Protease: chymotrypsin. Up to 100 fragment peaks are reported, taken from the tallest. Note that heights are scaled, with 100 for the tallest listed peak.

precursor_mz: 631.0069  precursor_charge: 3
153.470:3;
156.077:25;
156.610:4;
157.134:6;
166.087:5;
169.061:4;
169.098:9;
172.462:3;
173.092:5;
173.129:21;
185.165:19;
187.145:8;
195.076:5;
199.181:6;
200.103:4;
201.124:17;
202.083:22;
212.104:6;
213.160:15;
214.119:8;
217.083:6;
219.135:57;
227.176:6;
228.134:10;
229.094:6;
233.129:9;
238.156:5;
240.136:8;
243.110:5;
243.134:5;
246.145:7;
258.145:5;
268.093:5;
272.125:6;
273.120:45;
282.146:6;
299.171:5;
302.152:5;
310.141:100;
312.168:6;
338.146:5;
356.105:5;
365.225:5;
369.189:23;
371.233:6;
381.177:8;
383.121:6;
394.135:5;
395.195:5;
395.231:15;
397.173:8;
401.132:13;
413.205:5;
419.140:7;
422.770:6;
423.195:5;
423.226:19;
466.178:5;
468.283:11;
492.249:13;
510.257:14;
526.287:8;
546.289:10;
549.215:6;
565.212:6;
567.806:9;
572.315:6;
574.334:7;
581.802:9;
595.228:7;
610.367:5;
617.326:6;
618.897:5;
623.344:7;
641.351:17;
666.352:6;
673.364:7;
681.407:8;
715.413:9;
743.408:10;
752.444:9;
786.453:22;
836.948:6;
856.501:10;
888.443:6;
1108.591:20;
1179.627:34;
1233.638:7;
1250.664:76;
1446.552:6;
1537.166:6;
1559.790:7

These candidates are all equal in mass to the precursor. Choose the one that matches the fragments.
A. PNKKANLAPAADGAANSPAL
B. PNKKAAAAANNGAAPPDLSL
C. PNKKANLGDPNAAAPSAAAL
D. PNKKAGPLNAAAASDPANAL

Option B.

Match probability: 0.99
Matched peaks: b2-NH3 at 195.076, int GAA at 200.103, y2-H2O at 201.124, b2 at 212.104, int AAA at 214.119, y2 at 219.135, int AAP at 240.136, int NGA at 243.110, int PPD at 310.141, int APPD at 381.177, int PDLS at 413.205, int PPDL at 423.226, int PPDLS at 510.257, b11++ at 526.287, b12-NH3++ at 546.289, b13-NH3++ at 581.802, b6 at 610.367, b14-NH3++ at 617.326, y6-H2O at 623.344, y6 at 641.351, b7 at 681.407, b8 at 752.444, b18++ at 836.948, b12 at 1108.591, b13 at 1179.627, b14-NH3 at 1233.638, b14 at 1250.664, b17 at 1559.790